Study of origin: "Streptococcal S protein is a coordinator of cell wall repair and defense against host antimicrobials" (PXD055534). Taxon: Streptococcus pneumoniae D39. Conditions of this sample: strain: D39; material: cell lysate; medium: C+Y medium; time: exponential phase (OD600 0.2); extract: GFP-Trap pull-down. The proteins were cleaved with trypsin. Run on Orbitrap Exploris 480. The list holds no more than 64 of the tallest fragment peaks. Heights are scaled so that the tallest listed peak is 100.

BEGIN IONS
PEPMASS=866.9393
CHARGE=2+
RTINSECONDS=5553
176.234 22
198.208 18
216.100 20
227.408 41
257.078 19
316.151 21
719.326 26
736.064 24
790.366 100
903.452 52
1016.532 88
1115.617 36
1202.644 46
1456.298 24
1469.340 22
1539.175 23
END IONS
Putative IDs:
1. DSLSQSVLIAQDTAER (confidence 90%)
Modifications: none
Theoretical neutral mass: 1731.8639 Da
Intensity explained: 64%
Bond coverage: 7 of 15
Source protein: Cell division protein DivIVA (divIVA, Q8CWP9)
Position in protein: 65-80
Observed mass: 1731.864 Da
Peaks accounted for: y7 at 790.37; y9 at 1016.53; y8 at 903.45; y11 at 1202.64; y10 at 1115.62; y6 at 719.33; b3 at 316.15